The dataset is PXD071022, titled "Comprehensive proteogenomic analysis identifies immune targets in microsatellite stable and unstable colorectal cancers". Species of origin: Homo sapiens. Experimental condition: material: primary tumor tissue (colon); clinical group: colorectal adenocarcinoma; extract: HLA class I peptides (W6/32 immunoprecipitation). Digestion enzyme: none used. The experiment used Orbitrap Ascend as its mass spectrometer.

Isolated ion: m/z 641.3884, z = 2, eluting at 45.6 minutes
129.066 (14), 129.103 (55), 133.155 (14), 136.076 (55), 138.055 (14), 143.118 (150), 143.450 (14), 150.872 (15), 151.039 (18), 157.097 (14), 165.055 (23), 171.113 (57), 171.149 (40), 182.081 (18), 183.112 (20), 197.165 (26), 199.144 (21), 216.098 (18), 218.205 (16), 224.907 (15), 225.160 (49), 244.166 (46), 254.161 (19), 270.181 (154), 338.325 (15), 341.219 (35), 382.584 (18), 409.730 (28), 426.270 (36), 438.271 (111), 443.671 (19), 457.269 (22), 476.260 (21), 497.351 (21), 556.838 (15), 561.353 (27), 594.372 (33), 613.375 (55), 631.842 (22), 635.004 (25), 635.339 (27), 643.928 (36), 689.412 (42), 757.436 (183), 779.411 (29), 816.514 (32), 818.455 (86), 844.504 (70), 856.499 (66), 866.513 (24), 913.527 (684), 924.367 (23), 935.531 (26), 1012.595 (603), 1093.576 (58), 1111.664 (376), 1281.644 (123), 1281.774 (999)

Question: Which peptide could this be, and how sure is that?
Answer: AVVVGVYRPPPK (99%)

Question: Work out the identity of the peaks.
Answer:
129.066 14 ?
129.103 55 y1-H2O
133.155 14 ?
136.076 55 imm. Y
138.055 14 ?
143.118 150 a2
143.450 14 ?
150.872 15 ?
151.039 18 ?
157.097 14 internal VG
165.055 23 ?
171.113 57 b2
171.149 40 internal VV-CO
182.081 18 ?
183.112 20 ?
197.165 26 ?
199.144 21 internal VV
216.098 18 ?
218.205 16 ?
224.907 15 ?
225.160 49 ?
244.166 46 y2
254.161 19 internal RP
270.181 154 b3
338.325 15 ?
341.219 35 y3
382.584 18 ?
409.730 28 ?
426.270 36 b5
438.271 111 y4
443.671 19 ?
457.269 22 y8^2
476.260 21 internal GVYR
497.351 21 ?
556.838 15 ?
561.353 27 ?
594.372 33 y5
613.375 55 ?
631.842 22 ?
635.004 25 ?
635.339 27 ?
643.928 36 ?
689.412 42 ?
757.436 183 y6
779.411 29 ?
816.514 32 a8
818.455 86 ?
844.504 70 b8
856.499 66 y7
866.513 24 ?
913.527 684 y8
924.367 23 ?
935.531 26 ?
1012.595 603 y9
1093.576 58 ?
1111.664 376 y10
1281.644 123 ?
1281.774 999 p